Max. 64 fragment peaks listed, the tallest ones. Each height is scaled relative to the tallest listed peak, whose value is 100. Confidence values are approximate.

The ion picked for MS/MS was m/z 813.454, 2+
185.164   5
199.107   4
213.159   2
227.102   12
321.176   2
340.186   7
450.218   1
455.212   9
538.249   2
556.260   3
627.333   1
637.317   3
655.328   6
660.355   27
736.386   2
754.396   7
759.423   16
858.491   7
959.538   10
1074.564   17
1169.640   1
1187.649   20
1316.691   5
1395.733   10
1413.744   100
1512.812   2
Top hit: LVPELDTVVPLESSK
Confidence: firm
Mods: none
Monoisotopic mass: 1624.8924 Da
Matched intensity: 95%
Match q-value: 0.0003
Protein match: Propionyl-CoA carboxylase beta chain, mitochondrial (Pccb, Q99MN9)
Position in protein: 300-314
Protein's organism: Mus musculus
Peak assignments:
185.164   5 "a2+"
199.107   4 "int(PE-CO)"
213.159   2 "b2+"
227.102   12 "int(PE)"
321.176   2 "y3+"
340.186   7 "int(PEL)"
450.218   1 "y4+"
455.212   9 "int(PELD)"
538.249   2 "n/a"
556.260   3 "int(PELDT)"
627.333   1 "n/a"
637.317   3 "n/a"
655.328   6 "int(PELDTV)"
660.355   27 "y6+"
736.386   2 "n/a"
754.396   7 "n/a"
759.423   16 "y7+"
858.491   7 "y8+"
959.538   10 "y9+"
1074.564   17 "y10+"
1169.640   1 "y11-H2O+"
1187.649   20 "y11+"
1316.691   5 "y12+"
1395.733   10 "y13-H2O+"
1413.744   100 "y13+"
1512.812   2 "y14+"

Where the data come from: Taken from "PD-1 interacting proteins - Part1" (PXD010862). The sample under study is from Mus musculus. The sample: material: CD4+ effector T cells; extract: Strep-Tactin affinity purification of PD-1 complexes. The digesting enzyme was trypsin. The mass spectrometer used for acquisition was Orbitrap Fusion Lumos. Peaks come from MaxQuant's processed lists, in which most multiply charged fragments are given as 1+.